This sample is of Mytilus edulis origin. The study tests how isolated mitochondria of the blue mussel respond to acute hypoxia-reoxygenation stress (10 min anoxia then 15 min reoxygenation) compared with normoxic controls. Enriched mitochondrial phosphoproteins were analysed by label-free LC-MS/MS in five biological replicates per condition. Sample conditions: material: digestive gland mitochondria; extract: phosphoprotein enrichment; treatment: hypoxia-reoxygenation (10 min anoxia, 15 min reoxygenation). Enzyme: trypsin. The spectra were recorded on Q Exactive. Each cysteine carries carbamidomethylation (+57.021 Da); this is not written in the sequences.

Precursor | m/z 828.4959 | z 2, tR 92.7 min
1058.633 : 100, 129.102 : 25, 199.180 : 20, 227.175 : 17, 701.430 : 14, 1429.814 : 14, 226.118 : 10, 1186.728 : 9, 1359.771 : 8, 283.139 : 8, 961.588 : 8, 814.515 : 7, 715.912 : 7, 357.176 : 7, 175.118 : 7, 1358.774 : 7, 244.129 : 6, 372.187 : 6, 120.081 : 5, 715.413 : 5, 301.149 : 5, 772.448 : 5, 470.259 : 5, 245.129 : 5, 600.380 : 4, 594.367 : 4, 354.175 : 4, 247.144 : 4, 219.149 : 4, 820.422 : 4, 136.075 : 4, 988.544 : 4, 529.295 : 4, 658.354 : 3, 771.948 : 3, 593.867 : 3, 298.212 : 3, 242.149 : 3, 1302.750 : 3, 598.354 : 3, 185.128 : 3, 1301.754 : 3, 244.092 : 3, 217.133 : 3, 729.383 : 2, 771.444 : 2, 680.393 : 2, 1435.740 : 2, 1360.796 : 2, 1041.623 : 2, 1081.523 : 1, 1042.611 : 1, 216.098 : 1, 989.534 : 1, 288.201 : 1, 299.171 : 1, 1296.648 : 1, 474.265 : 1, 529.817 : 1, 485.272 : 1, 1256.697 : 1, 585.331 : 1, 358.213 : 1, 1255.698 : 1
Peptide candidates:
- ALLGDKKIVIESEIK (confidence 70%)
- something unlisted (confidence 30%)
Observed mass: 1654.977 Da
Annotated peaks: y1-H2O 129.102, b2 185.128, b3 298.212, internal-GDK 301.149, b5 470.259, y9²⁺ 529.817, y10²⁺ 593.867, y10²⁺+i 594.367, b6 598.354, y9-NH3 1041.623, y9 1058.633, y10 1186.728, y11 1301.754, y11+i 1302.750, y12 1358.774, y12+i 1359.771